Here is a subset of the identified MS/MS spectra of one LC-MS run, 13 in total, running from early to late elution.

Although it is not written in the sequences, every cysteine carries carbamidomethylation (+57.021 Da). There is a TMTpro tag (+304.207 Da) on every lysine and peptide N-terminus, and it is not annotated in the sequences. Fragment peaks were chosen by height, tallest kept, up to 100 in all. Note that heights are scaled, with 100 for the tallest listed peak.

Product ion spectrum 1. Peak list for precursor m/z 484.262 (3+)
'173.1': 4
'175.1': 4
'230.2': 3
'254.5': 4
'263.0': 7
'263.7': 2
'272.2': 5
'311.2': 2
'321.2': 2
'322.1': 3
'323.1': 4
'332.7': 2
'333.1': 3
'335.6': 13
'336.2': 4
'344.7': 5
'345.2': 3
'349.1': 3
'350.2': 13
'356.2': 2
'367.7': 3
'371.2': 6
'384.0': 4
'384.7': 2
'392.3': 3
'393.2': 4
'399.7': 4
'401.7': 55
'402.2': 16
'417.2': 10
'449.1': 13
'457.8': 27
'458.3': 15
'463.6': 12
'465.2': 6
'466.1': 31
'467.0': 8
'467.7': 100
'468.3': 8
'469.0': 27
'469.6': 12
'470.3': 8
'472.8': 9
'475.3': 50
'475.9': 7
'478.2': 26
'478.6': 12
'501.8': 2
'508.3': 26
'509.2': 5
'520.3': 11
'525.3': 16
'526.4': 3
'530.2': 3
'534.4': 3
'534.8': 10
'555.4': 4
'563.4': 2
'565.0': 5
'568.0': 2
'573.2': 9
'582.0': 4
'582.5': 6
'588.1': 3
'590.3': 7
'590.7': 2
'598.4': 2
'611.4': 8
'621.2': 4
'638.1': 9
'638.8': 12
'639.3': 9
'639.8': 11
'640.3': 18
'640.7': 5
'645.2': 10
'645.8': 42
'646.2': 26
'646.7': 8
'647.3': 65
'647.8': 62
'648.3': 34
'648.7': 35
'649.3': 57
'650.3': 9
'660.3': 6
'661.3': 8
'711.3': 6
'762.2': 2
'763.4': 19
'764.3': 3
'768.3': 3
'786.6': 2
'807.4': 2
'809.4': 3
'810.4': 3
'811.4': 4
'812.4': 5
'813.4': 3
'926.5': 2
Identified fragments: 175.1 [y1 +R]; 272.2 [y2 +P]; 525.3 [y4 +PR]; 401.7 [y6++ +NY]; 466.1 [y7++ +E]; 392.3 [b1 +S]; 449.1 [b2 +G]; 520.3 [b3 +A]; 649.3 [b4 +E]; 763.4 [b5 +N]; 926.5 [b6 +Y]; 463.6 [b6++]; 638.8 [b9++ +PRP]; 508.3 [y4-NH3]; 478.6 [p-H2O+++]; 509.2 [y4-NH3 M+1]; 526.4 [y4 M+1]; 650.3 [b4 M+1]; 764.3 [b5 M+1]
First choice: SGAENYPRPR
Est. probability: 99%

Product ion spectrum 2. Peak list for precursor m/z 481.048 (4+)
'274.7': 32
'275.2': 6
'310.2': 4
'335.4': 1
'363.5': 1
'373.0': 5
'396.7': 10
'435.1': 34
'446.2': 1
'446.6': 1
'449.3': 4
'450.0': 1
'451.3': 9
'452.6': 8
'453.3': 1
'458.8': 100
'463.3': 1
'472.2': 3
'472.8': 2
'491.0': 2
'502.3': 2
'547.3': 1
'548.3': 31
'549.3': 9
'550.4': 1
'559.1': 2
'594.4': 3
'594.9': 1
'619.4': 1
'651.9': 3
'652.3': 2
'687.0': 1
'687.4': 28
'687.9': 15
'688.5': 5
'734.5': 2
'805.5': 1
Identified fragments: 451.3 [y1 +K]; 548.3 [y2 +P]; 274.7 [y2++]; 310.2 [y3++ +A]; 559.1 [b4++]; 373.0 [b4+++]; 594.4 [b5++ +A]; 396.7 [b5+++]; 651.9 [b6++ +D]; 435.1 [b6+++]; 687.4 [b7++ +A]; 458.8 [b7+++]; 549.3 [y2 M+1]
First choice: KHELADAPK
Est. probability: 99%

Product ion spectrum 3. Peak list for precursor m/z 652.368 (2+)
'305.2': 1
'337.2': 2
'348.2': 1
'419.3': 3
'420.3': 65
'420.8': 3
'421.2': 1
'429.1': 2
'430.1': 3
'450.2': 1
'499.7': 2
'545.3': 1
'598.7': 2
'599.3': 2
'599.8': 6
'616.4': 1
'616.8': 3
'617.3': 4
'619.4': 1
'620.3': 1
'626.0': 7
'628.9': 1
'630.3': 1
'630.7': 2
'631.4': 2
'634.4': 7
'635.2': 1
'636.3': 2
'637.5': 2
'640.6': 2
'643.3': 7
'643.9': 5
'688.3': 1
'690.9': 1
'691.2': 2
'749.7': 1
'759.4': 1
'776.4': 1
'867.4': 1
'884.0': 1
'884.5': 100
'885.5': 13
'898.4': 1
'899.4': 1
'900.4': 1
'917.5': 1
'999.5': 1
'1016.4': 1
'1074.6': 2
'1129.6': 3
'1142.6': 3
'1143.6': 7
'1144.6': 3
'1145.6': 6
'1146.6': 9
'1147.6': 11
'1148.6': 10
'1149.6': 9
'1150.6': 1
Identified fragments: 884.5 [y9]; 420.3 [b1 +D]; 1129.6 [b9]; 643.3 [p-H2O++]; 885.5 [y9 M+1]
First choice: DPGNAGTVLR
Est. probability: 99%

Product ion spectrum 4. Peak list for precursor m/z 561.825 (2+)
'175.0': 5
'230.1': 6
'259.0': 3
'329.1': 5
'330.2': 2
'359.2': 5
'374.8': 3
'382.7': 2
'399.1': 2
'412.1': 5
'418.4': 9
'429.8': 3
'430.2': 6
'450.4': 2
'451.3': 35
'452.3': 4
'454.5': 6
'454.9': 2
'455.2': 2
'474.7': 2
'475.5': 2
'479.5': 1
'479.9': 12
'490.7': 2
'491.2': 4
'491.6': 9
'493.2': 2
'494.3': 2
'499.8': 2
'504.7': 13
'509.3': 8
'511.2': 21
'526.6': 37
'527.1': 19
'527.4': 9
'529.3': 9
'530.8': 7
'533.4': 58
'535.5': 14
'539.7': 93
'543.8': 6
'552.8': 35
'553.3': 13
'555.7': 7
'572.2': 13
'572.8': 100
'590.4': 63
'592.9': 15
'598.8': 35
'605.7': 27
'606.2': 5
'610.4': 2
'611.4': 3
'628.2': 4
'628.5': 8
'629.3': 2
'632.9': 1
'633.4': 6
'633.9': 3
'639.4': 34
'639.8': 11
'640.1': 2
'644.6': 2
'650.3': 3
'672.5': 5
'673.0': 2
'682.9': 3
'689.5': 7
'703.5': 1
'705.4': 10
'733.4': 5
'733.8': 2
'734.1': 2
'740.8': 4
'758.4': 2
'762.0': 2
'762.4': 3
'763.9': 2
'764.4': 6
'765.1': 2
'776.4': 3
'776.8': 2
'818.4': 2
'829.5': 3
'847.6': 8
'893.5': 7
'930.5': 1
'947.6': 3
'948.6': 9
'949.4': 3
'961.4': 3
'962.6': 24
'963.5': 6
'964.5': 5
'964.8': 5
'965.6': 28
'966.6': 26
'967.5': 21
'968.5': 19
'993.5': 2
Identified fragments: 705.4 [y7]; 418.4 [b1 +L]; 689.5 [b4 +DGV]; 776.4 [b5 +S]; 847.6 [b6 +A]; 948.6 [b7 +T]; 758.4 [b5-H2O]; 829.5 [b6-H2O]; 533.4 [y5 or b2]; 590.4 [y6 or b3]; 552.8 [p-H2O++]; 949.4 [b7 M+1]
First choice: LDGVSATR
Est. probability: 99%

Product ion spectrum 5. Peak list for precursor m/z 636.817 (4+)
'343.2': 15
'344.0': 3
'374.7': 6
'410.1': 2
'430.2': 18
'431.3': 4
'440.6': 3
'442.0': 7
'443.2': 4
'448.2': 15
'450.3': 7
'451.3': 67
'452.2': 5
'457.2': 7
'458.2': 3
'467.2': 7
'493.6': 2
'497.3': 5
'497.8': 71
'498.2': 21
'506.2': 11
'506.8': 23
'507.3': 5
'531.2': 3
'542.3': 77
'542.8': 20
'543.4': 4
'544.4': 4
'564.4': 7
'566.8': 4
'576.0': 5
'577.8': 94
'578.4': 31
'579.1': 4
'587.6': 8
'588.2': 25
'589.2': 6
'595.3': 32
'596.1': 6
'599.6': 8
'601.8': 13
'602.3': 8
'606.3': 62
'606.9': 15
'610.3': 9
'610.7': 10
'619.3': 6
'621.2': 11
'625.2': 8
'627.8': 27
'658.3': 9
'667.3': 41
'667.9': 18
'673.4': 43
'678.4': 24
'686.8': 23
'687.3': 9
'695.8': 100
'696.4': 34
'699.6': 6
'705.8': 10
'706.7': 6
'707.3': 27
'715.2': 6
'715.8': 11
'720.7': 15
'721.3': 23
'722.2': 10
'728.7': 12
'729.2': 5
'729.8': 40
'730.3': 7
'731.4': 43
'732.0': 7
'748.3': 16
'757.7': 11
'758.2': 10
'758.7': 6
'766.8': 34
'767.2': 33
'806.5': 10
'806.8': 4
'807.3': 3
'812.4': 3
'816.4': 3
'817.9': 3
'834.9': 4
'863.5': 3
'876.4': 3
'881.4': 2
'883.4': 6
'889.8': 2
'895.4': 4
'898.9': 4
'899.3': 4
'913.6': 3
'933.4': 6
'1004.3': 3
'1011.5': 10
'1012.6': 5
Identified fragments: 343.2 [y3 +PAR]; 430.2 [y4 +S]; 531.2 [y5 +T]; 588.2 [y6 +G]; 748.3 [y7 +C]; 876.4 [y9 +GA]; 933.4 [y10 +G]; 595.3 [y13++ +GQA]; 667.3 [y15++ +GS]; 695.8 [y16++ +G]; 731.4 [y17++ +A]; 766.8 [y18++ +A]; 812.4 [b5]; 913.6 [b6 +T]; 678.4 [b12++]; 806.5 [b15++ +GQA]; 589.2 [y6 M+1]
First choice: SGVTYTVAAGGSGQAGGACGTSPAR
Est. probability: 99%

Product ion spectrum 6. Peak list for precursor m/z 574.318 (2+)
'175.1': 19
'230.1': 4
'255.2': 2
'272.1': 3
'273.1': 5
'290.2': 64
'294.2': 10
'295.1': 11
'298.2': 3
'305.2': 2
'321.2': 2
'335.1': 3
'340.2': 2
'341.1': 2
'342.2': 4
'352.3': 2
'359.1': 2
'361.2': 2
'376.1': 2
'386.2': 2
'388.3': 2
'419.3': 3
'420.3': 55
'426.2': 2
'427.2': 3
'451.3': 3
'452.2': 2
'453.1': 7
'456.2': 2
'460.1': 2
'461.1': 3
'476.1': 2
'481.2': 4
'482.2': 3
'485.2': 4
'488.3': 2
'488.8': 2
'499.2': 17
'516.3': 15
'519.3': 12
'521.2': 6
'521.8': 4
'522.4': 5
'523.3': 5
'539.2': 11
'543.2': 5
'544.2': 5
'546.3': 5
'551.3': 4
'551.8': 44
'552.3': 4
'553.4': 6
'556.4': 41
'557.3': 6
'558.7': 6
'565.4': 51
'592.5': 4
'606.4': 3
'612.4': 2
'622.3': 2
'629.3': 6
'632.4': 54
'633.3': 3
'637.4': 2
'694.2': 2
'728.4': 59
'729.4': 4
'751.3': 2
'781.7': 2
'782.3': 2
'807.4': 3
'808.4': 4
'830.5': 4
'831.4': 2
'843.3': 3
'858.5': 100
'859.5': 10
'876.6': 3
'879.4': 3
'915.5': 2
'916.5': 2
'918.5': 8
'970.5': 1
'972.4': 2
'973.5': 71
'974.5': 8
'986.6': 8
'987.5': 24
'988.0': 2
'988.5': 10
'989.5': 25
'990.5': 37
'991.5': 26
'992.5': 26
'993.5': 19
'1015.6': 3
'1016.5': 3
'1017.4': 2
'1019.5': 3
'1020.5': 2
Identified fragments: 175.1 [y1 +R]; 290.2 [y2 +D]; 419.3 [y3 +E]; 516.3 [y4 +P]; 629.3 [y5 +L]; 728.4 [y6 +V]; 420.3 [b1 +D]; 519.3 [b2 +V]; 632.4 [b3 +L]; 858.5 [b5 +PE]; 973.5 [b6 +D]; 273.1 [y2-NH3]; 499.2 [y4-NH3]; 830.5 [a5]; 565.4 [p-H2O++]; 633.3 [b3 M+1]; 859.5 [b5 M+1]; 974.5 [b6 M+1]
First choice: DVLPEDR
Est. probability: 99%

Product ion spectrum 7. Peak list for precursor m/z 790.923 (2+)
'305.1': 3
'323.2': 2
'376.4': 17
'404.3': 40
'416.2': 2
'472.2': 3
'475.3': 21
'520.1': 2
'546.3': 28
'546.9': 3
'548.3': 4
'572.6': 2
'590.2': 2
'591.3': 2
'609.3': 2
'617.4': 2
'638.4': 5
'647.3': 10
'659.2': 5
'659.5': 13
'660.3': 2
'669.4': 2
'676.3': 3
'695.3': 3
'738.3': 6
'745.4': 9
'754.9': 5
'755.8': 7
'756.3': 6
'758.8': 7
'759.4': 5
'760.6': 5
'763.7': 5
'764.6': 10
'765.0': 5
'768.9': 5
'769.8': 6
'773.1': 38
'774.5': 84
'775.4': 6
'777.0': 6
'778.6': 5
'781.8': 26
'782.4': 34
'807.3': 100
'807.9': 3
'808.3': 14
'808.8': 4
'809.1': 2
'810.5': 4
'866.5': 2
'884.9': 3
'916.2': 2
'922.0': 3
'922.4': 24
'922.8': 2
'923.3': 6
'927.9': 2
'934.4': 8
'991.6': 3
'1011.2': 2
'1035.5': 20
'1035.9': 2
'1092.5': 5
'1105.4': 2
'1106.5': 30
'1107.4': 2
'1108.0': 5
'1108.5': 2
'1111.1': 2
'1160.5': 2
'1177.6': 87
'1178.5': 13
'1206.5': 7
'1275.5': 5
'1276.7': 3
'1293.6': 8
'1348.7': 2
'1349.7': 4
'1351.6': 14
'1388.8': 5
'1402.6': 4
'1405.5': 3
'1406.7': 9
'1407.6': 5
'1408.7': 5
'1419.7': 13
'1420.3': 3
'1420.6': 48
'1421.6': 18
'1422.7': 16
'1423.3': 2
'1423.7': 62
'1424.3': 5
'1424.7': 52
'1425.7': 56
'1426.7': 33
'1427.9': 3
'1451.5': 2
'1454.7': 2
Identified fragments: 590.2 [y5]; 647.3 [y6 +G]; 807.3 [y7 +C]; 922.4 [y8 +D]; 1035.5 [y9 +I]; 1106.5 [y10 +A]; 1177.6 [y11 +A]; 404.3 [b1 +V]; 475.3 [b2 +A]; 546.3 [b3 +A]; 659.5 [b4 +I]; 774.5 [b5 +D]; 934.4 [b6 +C]; 991.6 [b7 +G]; 1092.5 [b8 +T]; 1206.5 [b9 +N]; 1293.6 [b10 +S]; 1406.7 [b11 +I]; 472.2 [y4-NH3]; 1160.5 [y11-NH3]; 1275.5 [b10-H2O]; 1388.8 [b11-H2O]; 376.4 [a1]; 781.8 [p-H2O++]; 660.3 [b4 M+1]; 775.4 [b5 M+1]; 1107.4 [y10 M+1]; 1178.5 [y11 M+1]; 1407.6 [b11 M+1]
First choice: VAAIDCGTNSIR
Est. probability: 99%

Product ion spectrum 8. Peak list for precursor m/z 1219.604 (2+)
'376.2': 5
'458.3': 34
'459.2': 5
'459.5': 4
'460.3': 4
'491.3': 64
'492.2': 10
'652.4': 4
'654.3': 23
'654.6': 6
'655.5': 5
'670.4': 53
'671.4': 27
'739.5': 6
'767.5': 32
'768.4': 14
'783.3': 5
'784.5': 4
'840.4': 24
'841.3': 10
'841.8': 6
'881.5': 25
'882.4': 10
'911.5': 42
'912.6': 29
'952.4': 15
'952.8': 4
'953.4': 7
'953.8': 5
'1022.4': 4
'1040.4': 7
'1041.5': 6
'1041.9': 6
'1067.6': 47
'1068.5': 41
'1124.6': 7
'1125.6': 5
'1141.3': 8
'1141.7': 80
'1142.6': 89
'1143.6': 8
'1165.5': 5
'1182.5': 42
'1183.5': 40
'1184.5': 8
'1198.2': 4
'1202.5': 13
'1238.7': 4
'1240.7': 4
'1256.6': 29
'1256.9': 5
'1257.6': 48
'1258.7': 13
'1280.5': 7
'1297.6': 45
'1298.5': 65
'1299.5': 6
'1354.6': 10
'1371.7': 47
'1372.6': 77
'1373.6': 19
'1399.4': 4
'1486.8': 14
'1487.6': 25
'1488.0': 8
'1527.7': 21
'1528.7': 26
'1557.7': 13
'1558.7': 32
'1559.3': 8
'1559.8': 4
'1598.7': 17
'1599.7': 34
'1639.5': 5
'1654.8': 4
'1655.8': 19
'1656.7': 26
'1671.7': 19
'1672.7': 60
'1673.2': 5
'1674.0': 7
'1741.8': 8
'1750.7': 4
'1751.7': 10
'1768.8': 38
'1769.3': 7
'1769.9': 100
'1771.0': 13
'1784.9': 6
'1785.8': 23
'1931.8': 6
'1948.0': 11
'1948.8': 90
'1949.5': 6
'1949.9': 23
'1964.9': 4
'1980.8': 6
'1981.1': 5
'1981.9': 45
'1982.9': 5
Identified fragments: 458.3 [y4]; 670.4 [y6 +PD]; 840.4 [y8 +GL]; 911.5 [y9 +A]; 1141.7 [y11 +TE]; 1256.6 [y12 +D]; 1371.7 [y13 +D]; 1486.8 [y14 +D]; 1557.7 [y15 +A]; 1671.7 [y16 +N]; 1784.9 [y17 +L]; 1948.0 [y18 +Y]; 376.2 [b1 +A]; 491.3 [b2 +D]; 654.3 [b3 +Y]; 767.5 [b4 +L]; 881.5 [b5 +N]; 952.4 [b6 +A]; 1067.6 [b7 +D]; 1182.5 [b8 +D]; 1297.6 [b9 +D]; 1527.7 [b11 +TE]; 1598.7 [b12 +A]; 1655.8 [b13 +G]; 1768.8 [b14 +L]; 1980.8 [b16 +PD]; 652.4 [y6-H2O]; 1124.6 [y11-NH3]; 1238.7 [y12-H2O]; 1354.6 [y13-NH3]; 1654.8 [y16-NH3]; 1165.5 [b8-NH3]; 1280.5 [b9-NH3]; 1750.7 [b14-H2O]; 739.5 [a4]; 459.2 [y4 M+1]; 492.2 [b2 M+1]; 671.4 [y6 M+1]; 768.4 [b4 M+1]; 841.3 [y8 M+1]; 882.4 [b5 M+1]; 912.6 [y9 M+1]; 1125.6 [y11-NH3 M+1]; 1183.5 [b8 M+1]
First choice: ADYLNADDDTEAGLPDLLGR
Est. probability: 99%

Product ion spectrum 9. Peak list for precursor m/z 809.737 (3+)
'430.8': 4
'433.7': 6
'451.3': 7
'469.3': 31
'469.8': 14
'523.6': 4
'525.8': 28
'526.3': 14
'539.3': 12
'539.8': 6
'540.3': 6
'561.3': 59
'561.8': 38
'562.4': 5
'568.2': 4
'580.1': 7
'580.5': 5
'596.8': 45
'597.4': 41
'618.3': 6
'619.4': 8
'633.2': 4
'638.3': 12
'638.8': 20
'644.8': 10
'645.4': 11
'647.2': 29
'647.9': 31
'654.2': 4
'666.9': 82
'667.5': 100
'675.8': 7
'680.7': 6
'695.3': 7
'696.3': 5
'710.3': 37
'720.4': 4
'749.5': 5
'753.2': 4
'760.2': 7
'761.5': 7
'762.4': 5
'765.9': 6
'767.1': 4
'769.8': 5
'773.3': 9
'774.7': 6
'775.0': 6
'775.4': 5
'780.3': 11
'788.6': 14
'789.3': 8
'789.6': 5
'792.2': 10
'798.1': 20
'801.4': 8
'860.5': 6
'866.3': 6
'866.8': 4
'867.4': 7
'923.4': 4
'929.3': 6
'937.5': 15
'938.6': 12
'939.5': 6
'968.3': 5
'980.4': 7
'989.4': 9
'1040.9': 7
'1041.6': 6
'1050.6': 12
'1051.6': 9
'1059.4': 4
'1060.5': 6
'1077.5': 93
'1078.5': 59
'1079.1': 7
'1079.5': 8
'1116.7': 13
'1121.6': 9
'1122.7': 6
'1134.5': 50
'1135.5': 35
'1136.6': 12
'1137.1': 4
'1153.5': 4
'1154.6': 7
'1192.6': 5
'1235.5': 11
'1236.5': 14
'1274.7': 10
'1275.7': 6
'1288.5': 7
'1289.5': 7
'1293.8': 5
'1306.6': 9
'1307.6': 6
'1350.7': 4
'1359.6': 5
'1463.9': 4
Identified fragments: 451.3 [y3 +FER]; 695.3 [y5 +DE]; 980.4 [y8 +DGL]; 1077.5 [y9 +P]; 539.3 [y9++]; 1134.5 [y10 +G]; 1235.5 [y11 +T]; 618.3 [y11++]; 1306.6 [y12 +A]; 638.3 [b3 +EGF]; 866.3 [b5 +EV]; 937.5 [b6 +A]; 469.3 [b6++]; 1050.6 [b7 +I]; 525.8 [b7++]; 1121.6 [b8 +A]; 561.3 [b8++]; 1192.6 [b9 +A]; 596.8 [b9++]; 1293.8 [b10 +T]; 647.9 [b10++]; 1350.7 [b11 +G]; 1059.4 [y9-H2O]; 1060.5 [y9-NH3]; 644.8 [y12-H2O++]; 749.5 [b4-H2O]; 666.9 [b11-H2O++]; 801.4 [b14-H2O++]; 1051.6 [b7 M+1]; 1078.5 [y9 M+1]; 1122.7 [b8 M+1]; 1135.5 [y10 M+1]; 1307.6 [y12 M+1]
First choice: EGFEVAIAATGPDGLDEFER
Est. probability: 99%

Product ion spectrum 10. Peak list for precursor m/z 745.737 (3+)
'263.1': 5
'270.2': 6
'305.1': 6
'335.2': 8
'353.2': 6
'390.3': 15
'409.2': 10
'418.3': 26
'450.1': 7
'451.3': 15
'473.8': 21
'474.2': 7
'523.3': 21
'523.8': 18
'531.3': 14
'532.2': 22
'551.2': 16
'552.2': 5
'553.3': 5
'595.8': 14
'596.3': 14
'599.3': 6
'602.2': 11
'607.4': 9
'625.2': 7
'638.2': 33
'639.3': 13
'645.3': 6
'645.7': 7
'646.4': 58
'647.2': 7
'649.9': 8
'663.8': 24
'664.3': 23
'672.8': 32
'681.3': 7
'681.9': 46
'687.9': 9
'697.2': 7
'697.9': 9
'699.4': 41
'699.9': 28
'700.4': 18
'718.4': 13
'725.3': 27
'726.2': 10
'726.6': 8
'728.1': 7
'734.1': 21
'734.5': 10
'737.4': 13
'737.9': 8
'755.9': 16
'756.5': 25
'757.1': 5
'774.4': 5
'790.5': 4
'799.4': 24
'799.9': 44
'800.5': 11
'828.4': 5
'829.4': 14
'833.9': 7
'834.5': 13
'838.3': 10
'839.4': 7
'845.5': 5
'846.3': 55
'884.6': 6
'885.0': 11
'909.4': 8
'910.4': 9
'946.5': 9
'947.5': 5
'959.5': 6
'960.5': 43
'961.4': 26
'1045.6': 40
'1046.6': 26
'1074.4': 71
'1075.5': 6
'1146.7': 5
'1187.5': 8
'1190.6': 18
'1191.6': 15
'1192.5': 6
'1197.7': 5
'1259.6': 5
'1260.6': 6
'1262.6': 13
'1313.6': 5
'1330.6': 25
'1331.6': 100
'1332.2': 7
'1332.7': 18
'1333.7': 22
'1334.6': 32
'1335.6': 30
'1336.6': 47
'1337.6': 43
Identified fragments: 335.2 [y2 +CR]; 450.1 [y3 +D]; 551.2 [y4 +T]; 638.2 [y5 +S]; 725.3 [y6 +S]; 838.3 [y7 +I]; 909.4 [y8 +A]; 1190.6 [y11 +PAL]; 595.8 [y11++]; 645.7 [y12++ +V]; 718.4 [b5]; 946.5 [b7 +VE]; 1045.6 [b8 +V]; 607.4 [b10++ +PA]; 663.8 [b11++ +L]; 699.4 [b12++ +A]; 756.5 [b13++ +I]; 799.9 [b14++ +S]; 790.5 [b14-H2O++]; 884.6 [b16-H2O++]; 552.2 [y4 M+1]; 639.3 [y5 M+1]; 726.2 [y6 M+1]; 839.4 [y7 M+1]; 947.5 [b7 M+1]; 1046.6 [b8 M+1]; 1191.6 [y11 M+1]
First choice: GGVSLVEVPALAISSTDCR
Est. probability: 90%

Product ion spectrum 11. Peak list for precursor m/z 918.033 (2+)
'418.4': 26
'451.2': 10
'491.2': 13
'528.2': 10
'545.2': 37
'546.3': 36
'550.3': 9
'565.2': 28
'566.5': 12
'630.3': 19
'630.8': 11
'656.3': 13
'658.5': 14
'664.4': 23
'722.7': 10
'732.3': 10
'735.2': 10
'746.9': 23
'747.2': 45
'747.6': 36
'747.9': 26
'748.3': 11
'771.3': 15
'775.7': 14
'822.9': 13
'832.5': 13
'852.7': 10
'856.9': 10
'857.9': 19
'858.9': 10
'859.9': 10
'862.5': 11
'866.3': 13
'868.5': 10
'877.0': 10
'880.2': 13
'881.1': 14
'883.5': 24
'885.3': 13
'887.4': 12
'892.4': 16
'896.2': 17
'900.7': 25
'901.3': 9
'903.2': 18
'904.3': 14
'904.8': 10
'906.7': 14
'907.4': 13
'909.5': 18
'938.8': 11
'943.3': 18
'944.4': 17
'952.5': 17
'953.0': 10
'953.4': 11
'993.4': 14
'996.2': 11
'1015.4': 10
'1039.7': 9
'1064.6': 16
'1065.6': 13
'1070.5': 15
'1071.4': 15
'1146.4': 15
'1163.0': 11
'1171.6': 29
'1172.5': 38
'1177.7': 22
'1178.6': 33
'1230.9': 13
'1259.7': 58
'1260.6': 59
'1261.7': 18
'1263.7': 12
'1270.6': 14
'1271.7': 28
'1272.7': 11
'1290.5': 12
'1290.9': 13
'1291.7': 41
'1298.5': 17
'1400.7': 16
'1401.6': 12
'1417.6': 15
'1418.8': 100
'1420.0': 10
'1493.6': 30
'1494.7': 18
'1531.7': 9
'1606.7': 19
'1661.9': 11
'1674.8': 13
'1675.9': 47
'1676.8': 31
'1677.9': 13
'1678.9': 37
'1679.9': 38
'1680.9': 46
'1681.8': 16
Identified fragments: 545.2 [y5]; 658.5 [y6 +L]; 771.3 [y7 +L]; 1070.5 [y10 +GEL]; 1171.6 [y11 +T]; 1270.6 [y12 +V]; 1417.6 [y13 +F]; 418.4 [b1 +L]; 565.2 [b2 +F]; 664.4 [b3 +V]; 1064.6 [b7]; 1177.7 [b8 +L]; 1290.9 [b9 +L]; 528.2 [y5-NH3]; 1400.7 [y13-NH3]; 1065.6 [b7 M+1]; 1401.6 [y13-NH3 M+1]
First choice: LFVTGELLLPSGER
Est. probability: 99%

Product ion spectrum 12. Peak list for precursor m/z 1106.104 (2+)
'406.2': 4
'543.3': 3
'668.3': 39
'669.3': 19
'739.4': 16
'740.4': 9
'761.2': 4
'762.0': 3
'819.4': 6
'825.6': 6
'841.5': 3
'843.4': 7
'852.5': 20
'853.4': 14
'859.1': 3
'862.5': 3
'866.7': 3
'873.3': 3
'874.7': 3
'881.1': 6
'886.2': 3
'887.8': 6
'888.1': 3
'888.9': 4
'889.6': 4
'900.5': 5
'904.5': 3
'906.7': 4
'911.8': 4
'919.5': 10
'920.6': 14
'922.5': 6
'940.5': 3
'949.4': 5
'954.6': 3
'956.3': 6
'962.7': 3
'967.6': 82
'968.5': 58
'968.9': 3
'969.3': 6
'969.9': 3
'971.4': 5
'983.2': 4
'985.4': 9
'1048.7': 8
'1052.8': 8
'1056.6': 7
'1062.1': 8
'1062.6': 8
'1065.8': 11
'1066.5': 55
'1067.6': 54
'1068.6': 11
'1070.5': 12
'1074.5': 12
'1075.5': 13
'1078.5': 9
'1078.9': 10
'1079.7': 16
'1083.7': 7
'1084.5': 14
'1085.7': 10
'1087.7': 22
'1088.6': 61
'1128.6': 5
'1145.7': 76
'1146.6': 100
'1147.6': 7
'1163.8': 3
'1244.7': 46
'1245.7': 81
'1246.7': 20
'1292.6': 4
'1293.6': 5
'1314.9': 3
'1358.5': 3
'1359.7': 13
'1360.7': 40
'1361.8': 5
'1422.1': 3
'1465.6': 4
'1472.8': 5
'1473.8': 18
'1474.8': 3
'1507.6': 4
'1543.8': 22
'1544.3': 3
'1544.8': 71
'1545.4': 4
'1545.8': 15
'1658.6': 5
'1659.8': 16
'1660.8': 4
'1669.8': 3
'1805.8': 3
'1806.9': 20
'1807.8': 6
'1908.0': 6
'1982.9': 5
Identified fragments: 543.3 [y5]; 919.5 [y9]; 1145.7 [y11 +PE]; 1244.7 [y12 +V]; 1359.7 [y13 +D]; 1472.8 [y14 +I]; 1543.8 [y15 +A]; 406.2 [b1 +T]; 668.3 [b3 +FD]; 739.4 [b4 +A]; 852.5 [b5 +I]; 967.6 [b6 +D]; 1066.5 [b7 +V]; 1292.6 [b9 +PE]; 1128.6 [y11-NH3]; 1048.7 [y10 or b7-H2O]; 669.3 [b3 M+1]; 740.4 [b4 M+1]; 853.4 [b5 M+1]; 968.5 [b6 M+1]
First choice: TFDAIDVPETAGFLALAR
Est. probability: 99%

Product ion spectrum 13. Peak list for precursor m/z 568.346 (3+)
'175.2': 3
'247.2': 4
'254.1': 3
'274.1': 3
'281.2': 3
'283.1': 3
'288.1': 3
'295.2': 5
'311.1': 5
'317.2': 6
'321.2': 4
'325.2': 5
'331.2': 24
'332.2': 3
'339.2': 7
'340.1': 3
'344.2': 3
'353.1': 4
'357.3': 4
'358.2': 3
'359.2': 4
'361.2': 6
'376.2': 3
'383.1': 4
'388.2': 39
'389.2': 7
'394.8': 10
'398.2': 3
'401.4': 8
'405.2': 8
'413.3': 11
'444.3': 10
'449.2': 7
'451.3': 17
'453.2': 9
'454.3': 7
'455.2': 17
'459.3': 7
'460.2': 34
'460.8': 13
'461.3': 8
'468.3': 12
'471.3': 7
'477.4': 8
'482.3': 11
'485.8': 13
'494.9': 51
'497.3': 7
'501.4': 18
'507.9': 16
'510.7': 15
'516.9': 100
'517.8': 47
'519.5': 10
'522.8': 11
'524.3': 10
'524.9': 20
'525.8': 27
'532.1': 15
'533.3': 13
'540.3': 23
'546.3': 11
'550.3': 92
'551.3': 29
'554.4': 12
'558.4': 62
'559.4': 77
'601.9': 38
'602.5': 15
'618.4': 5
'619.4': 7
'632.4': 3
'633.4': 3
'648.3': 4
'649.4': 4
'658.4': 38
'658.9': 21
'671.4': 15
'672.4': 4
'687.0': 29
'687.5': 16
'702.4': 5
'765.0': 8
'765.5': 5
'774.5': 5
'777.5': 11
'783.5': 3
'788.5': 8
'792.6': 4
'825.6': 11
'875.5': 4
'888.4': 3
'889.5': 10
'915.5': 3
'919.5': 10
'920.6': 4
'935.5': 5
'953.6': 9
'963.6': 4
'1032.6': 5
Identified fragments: 175.2 [y1 +R]; 274.1 [y2 +V]; 331.2 [y3 +G]; 388.2 [y4 +G]; 501.4 [y5 +I]; 558.4 [y6 +G]; 671.4 [y7 +L]; 915.5 [y9 +ML]; 522.8 [y10++ +E]; 788.5 [b4]; 919.5 [b5 +M]; 460.2 [b5++]; 1032.6 [b6 +L]; 516.9 [b6++]; 601.9 [b8++ +LG]; 658.4 [b9++ +I]; 687.0 [b10++ +G]; 765.0 [b12++ +GV]; 507.9 [b6-H2O++]; 389.2 [y4 M+1]; 672.4 [y7 M+1]; 920.6 [b5 M+1]
First choice: LLQEMLLGIGGVR
Est. probability: 90%

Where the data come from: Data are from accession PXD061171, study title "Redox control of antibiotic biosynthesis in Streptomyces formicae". The sample was sourced from Streptomyces formicae. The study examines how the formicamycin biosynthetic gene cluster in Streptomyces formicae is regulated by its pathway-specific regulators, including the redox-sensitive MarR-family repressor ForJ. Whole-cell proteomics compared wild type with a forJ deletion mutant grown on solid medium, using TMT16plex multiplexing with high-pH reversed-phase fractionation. Experimental condition: material: whole-cell biomass; medium: SFM agar; time: 5 days growth. Cleavage enzyme: trypsin. The peptide ions were fragmented by CID; the mass spectrometer was Orbitrap Eclipse. The fragment scans are low resolution (about ±0.5 m/z).